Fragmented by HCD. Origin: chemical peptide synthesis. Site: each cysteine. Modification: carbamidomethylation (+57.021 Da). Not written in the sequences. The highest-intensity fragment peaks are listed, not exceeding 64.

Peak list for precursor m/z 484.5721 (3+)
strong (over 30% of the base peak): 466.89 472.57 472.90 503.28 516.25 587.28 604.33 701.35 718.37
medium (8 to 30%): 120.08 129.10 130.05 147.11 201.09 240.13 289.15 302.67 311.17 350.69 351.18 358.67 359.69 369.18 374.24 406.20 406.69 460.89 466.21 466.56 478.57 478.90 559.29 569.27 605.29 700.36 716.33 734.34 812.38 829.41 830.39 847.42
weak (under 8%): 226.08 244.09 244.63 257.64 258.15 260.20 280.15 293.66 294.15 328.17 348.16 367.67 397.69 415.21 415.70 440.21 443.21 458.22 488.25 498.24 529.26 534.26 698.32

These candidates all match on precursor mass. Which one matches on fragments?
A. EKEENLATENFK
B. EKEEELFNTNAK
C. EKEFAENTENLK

C, namely EKEFAENTENLK. Matches among the b and y ions: 3 for A, 2 for B and 14 for C.

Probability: 99%
Fragment assignments: 718.37 [y6] | 587.28 [b5-H2O] | 604.33 [y5] | 516.25 [b4-H2O] | 503.28 [y4] | 701.35 [y6-NH3] | 700.36 [y6-H2O] | 350.69 [y6-H2O++] | 240.13 [b2-H2O] | 374.24 [y3] | 830.39 [y7-NH3] | 716.33 [b6-H2O] | 478.90 [precursor-NH3+++] | 120.08 [imm(F)] | 351.18 [y6-NH3++] | 147.11 [y1] | 129.10 [y1-H2O] | 478.57 [precursor-H2O+++] | 302.67 [y5++] | 369.18 [b3-H2O] | 847.42 [y7] | 358.67 [b6-H2O++] | 829.41 [y7-H2O] | 201.09 [int. AE] | 734.34 [b6] | 605.29 [b5] | 359.69 [y6++] | 466.21 [b8-H2O++] | 260.20 [y2] | 226.08 [int. EN-H2O] | 534.26 [b4] | 294.15 [b5-H2O++] | 293.66 [y5-H2O++] | 258.15 [b2] | 415.21 [y7-H2O++] | 244.09 [int. EN] | 415.70 [y7-NH3++] | 348.16 [int. EFA] | 458.22 [int. TENL] | 367.67 [b6++]